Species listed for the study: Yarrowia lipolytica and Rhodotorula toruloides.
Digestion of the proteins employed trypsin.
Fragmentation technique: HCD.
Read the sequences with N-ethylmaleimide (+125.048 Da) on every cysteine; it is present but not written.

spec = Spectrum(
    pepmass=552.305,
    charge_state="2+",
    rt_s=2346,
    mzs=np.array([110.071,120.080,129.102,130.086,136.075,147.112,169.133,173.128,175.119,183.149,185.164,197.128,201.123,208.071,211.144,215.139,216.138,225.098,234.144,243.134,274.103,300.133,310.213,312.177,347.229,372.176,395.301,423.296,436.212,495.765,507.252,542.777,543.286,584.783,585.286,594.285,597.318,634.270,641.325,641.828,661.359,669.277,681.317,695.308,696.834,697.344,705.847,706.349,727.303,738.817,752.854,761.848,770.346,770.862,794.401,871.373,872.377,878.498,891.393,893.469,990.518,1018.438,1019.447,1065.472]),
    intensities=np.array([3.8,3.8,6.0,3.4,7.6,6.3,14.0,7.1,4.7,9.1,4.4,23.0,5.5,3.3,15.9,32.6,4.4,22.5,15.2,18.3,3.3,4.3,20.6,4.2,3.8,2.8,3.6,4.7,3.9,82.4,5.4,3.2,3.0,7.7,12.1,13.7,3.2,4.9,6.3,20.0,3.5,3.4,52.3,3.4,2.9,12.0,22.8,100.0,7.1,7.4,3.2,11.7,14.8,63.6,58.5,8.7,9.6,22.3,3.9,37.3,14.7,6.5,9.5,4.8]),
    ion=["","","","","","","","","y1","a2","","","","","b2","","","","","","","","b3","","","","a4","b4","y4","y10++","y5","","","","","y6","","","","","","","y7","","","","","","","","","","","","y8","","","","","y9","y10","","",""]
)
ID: IPVISSASSSR
ID confidence: 99%
Also possible: nothing close
Molecular formula: C46H82N14O17; Calculated monoisotopic mass: 1102.5982 Da; Cleavages seen: 8 of 10; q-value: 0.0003; Precursor neutral mass: 1102.595 Da